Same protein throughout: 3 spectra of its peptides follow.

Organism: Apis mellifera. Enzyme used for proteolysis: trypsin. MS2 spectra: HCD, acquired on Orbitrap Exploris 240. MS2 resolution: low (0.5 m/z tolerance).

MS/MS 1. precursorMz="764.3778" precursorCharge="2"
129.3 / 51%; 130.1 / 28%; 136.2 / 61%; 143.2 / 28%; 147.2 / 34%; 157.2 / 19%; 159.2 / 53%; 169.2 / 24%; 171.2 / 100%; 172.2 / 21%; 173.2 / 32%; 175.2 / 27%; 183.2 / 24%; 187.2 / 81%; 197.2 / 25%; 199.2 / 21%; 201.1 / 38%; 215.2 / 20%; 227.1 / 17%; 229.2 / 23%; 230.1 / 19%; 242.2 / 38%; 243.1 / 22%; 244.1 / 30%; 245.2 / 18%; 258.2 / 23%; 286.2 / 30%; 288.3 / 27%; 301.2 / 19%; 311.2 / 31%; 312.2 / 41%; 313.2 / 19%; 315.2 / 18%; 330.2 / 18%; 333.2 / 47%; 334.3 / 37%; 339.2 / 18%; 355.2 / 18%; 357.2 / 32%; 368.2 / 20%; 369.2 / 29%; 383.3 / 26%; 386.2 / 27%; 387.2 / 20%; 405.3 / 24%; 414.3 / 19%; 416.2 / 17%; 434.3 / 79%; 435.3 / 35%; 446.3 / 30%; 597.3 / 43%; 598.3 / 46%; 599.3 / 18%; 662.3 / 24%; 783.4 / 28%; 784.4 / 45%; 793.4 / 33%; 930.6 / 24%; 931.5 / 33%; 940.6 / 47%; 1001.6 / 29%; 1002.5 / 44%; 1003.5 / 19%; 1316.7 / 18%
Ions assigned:
mz,ion
147.2,y1
333.2,y3
434.3,y4
597.3,y5
783.4,y6
930.6,y7
1001.6,y8
171.2,b2
242.2,b3
357.2,b4
414.3,b5
598.3,b7
931.5,b9
258.2,y2-H2O
315.2,y3-H2O
416.2,y4-H2O
339.2,b4-H2O
143.2,a2
386.2,a5
136.2,Imm-Y
159.2,Imm-W
599.3,b7 isotope
Assignment: IGADGLAFWYTGEK
Est. probability: 99%
Next best: n/a

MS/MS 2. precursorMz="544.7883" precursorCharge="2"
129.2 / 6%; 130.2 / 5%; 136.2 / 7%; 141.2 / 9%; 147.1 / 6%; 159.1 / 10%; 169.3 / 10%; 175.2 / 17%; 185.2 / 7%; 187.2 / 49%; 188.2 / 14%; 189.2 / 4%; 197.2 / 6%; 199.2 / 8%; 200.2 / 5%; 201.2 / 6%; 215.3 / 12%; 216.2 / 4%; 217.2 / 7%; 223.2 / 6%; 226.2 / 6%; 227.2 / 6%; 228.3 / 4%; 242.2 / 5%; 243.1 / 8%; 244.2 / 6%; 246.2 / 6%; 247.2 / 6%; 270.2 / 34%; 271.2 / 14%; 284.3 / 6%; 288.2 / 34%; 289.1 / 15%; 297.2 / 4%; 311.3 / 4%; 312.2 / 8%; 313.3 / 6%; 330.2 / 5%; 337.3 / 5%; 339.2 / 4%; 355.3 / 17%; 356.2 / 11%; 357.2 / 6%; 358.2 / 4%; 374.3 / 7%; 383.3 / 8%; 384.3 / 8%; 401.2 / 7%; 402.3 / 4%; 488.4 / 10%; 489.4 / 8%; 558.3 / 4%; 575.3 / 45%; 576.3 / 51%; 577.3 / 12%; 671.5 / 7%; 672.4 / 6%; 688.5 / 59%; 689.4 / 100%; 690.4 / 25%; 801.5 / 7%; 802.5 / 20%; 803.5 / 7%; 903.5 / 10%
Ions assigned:
mz,ion
175.2,y1
246.2,y2
374.3,y3
488.4,y4
575.3,y5
688.5,y6
801.5,y7
187.2,b2
288.2,b3
558.3,y5-NH3
671.5,y6-NH3
169.3,b2-H2O
270.2,b3-H2O
383.3,b4-H2O
159.1,a2
Assignment: ADTILSNQAR
Est. probability: 99%
Next best: n/a

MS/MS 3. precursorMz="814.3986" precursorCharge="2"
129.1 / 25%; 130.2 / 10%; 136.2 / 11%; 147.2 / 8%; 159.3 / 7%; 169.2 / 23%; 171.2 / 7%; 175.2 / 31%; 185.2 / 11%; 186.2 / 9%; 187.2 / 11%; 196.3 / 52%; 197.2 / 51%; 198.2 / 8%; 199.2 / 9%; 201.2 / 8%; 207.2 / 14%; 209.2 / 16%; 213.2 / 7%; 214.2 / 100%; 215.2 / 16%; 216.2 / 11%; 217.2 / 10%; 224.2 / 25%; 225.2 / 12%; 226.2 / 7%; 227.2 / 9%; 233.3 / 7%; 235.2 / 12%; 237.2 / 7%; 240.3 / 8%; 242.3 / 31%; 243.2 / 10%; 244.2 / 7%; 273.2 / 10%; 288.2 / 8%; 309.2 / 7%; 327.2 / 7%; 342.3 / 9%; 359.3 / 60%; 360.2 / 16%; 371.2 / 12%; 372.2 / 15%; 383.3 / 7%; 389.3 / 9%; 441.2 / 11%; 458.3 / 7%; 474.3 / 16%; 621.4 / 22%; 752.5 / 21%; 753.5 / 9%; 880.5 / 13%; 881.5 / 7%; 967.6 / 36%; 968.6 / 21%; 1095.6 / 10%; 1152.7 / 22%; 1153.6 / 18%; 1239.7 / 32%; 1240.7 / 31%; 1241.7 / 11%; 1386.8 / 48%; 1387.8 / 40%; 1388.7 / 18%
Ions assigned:
mz,ion
175.2,y1
288.2,y2
359.3,y3
474.3,y4
621.4,y5
752.5,y6
880.5,y7
967.6,y8
1095.6,y9
1152.7,y10
1239.7,y11
1386.8,y12
242.3,b2
389.3,b3
342.3,y3-NH3
224.2,b2-H2O
371.2,b3-H2O
372.2,b3-NH3
458.3,b4-H2O
214.2,a2
360.2,y3 isotope
753.5,y6 isotope
881.5,y7 isotope
968.6,y8 isotope
1153.6,y10 isotope
1240.7,y11 isotope
1387.8,y12 isotope
Assignment: QIFSGQSQMFDALR
Est. probability: 99%
Next best: n/a

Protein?
Protein ERGIC-53 (550798, A0A7M7LRS3).

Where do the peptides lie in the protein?
IGADGLAFWYTGEK (104-117), QIFSGQSQMFDALR (320-333), ADTILSNQAR (410-419).

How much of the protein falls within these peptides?
Of 504 residues, they cover 38 (8%).